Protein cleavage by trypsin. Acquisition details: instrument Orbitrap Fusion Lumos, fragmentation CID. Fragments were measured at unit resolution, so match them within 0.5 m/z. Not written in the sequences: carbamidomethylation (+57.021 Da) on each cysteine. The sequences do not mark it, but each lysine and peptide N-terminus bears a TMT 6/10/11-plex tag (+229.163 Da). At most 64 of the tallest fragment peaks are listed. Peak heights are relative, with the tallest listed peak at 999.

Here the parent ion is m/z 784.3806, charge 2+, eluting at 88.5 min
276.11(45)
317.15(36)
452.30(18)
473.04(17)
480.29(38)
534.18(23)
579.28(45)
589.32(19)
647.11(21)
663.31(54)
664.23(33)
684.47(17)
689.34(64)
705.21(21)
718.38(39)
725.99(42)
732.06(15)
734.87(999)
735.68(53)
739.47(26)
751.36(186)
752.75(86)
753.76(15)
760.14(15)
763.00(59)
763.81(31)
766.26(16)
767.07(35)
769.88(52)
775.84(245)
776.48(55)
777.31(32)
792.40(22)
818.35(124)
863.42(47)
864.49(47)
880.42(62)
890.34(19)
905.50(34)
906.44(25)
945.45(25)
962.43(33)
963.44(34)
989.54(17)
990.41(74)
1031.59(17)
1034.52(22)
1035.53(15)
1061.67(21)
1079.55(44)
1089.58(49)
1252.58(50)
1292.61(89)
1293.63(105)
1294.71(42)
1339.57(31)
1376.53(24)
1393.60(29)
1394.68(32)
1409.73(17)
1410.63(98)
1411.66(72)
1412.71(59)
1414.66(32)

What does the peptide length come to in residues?
The peptide is 12 residues long.

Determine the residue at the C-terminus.
Arginine (R).

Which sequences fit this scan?
SGCEISVSNETR
Chance of being right: 99%

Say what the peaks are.
276.11 (y2), 317.15 (b1), 534.18 (b3), 663.31 (b4), 776.48 (b5), 777.31 (b5 M+1), 792.40 (y7), 863.42 (b6), 905.50 (y8), 906.44 (y8 M+1), 962.43 (b7), 1031.59 (b8-18), 1034.52 (y9), 1035.53 (y9 M+1), 1292.61 (b10), 1393.60 (b11), 1394.68 (b11 M+1)

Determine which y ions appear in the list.
y2, y7, y8 and y9.

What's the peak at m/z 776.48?
The annotation at m/z 776.48 is b5, which stands for the first 5 residues (SGCEI), charge 1+.

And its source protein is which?
Dolichyl-diphosphooligosaccharide--protein glycosyltransferase subunit 2 (Rpn2, P25235), residues 98 to 109.

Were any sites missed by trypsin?
No missed cleavages.